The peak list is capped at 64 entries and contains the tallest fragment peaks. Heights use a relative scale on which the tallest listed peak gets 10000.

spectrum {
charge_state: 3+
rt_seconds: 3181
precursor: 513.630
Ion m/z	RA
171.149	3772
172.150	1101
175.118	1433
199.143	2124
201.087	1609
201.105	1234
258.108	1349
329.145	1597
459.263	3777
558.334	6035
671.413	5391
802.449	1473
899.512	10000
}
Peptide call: VVAEQIPMLVQGVR
Probability correct: 99%
Not ruled out: none
Modified residues: none | Calculated mass: 1537.8650 Da | Intensity explained: 94% | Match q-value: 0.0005 | Order not shown by the fragments: A3-I6, Q11-V13
Ions assigned: 171.149 is a2 | 175.118 is y1 | 199.143 is b2 | 201.087 is internal-AE | 258.108 is internal-EQ | 329.145 is internal-AEQ | 459.263 is y4 | 558.334 is y5 | 671.413 is y6 | 802.449 is y7 | 899.512 is y8

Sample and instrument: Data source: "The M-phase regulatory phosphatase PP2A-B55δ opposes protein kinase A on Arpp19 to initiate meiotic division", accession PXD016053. The sample originates from Xenopus laevis. Proteins trypsin-digested overnight, desalted on ZipTip C18; nanoLC (50 cm PepMap C18, 98 min gradient) on Q Exactive Plus, full scan 70,000 resolution, HCD Top20 data-dependent MS/MS. Protease used: trypsin. Mass spectrometer: Q Exactive Plus.